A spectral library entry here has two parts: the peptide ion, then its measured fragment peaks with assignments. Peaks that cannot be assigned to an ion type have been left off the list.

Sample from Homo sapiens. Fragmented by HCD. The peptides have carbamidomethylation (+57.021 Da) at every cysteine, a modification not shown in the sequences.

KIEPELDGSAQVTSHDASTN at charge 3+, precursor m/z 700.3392
133.062,100.0 [y1]
371.231,35.0 [b3]
234.110,28.2 [y2]
889.935,24.8 [b17++]
854.413,19.3 [b16++]
924.453,17.7 [b18-H2O++]
832.347,16.0 [y8]
110.072,14.1 [imm(H)]
951.486,13.9 [b9-H2O]
1040.532,13.8 [b10]
931.414,12.8 [y9]
227.104,12.1 [EP internal]
217.083,11.2 [y2-NH3]
455.215,10.2 [PELD internal]
969.492,9.9 [b9]
1168.575,9.4 [b11]
353.219,9.0 [b3-H2O]
710.406,8.2 [b6]
597.325,7.3 [b5]
101.072,6.8 [imm(Q)]
882.451,6.8 [b8]
216.099,6.8 [y2-H2O]
225.099,6.7 [SH internal]
731.287,6.7 [y7]
511.763,6.6 [b10-H2O++]
340.189,6.5 [IEP internal]
411.163,6.2 [SHDA internal]
974.969,6.2 [b19-H2O++]
441.177,6.2 [TSHD internal]
243.134,5.9 [IE internal]
825.428,5.8 [b7]
Estimated confidence: 0.99